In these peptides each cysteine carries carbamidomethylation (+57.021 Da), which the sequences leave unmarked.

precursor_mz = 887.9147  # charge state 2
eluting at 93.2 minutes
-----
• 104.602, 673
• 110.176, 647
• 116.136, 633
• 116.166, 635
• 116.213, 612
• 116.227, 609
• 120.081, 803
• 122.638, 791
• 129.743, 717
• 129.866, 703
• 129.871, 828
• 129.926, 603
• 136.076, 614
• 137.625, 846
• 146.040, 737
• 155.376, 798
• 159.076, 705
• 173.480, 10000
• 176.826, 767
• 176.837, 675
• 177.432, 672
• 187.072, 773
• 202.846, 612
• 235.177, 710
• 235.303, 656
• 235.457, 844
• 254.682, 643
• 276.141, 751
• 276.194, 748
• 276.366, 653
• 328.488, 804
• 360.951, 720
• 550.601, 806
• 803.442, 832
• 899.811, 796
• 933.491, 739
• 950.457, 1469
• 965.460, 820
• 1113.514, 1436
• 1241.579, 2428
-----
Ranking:
1. EGVFTGAYCVNPFTGR: 0.90
Chemical formula: C79H115N21O24S
Precursor error: +0.2 ppm
Matched intensity: 20%
Backbone bonds with an ion: 4 of 15
Order not fixed by the main ion series: E1-G2, V3-T5, G6-A7, C9-R16
Matched peaks:
-----
• 104.602, 673 unknown
• 110.176, 647 unknown
• 116.136, 633 unknown
• 116.166, 635 unknown
• 116.213, 612 unknown
• 116.227, 609 unknown
• 120.081, 803 F immonium
• 122.638, 791 unknown
• 129.743, 717 unknown
• 129.866, 703 unknown
• 129.871, 828 unknown
• 129.926, 603 unknown
• 136.076, 614 Y immonium
• 137.625, 846 unknown
• 146.040, 737 unknown
• 155.376, 798 unknown
• 159.076, 705 a2
• 173.480, 10000 unknown
• 176.826, 767 unknown
• 176.837, 675 unknown
• 177.432, 672 unknown
• 187.072, 773 b2
• 202.846, 612 unknown
• 235.177, 710 unknown
• 235.303, 656 unknown
• 235.457, 844 unknown
• 254.682, 643 unknown
• 276.141, 751 unknown
• 276.194, 748 unknown
• 276.366, 653 unknown
• 328.488, 804 unknown
• 360.951, 720 unknown
• 550.601, 806 unknown
• 803.442, 832 unknown
• 899.811, 796 unknown
• 933.491, 739 unknown
• 950.457, 1469 y8
• 965.460, 820 unknown
• 1113.514, 1436 y9
• 1241.579, 2428 y11
-----

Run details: Source species: Nitratidesulfovibrio vulgaris str. Hildenborough. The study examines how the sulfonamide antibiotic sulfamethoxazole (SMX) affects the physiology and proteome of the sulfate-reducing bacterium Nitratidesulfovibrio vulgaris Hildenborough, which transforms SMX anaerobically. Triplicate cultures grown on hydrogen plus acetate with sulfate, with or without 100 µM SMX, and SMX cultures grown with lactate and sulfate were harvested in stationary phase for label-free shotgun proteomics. Sample conditions: strain: Hildenborough DSM 644; material: whole cell pellet; treatment: no sulfamethoxazole; dose: 0 µM; medium: hydrogen, acetate, sulfate; time: day 31, late stationary phase; extract: tryptic digest of crude extract. For digestion, trypsin was used. Fragment spectra were generated by HCD and measured on Orbitrap Fusion.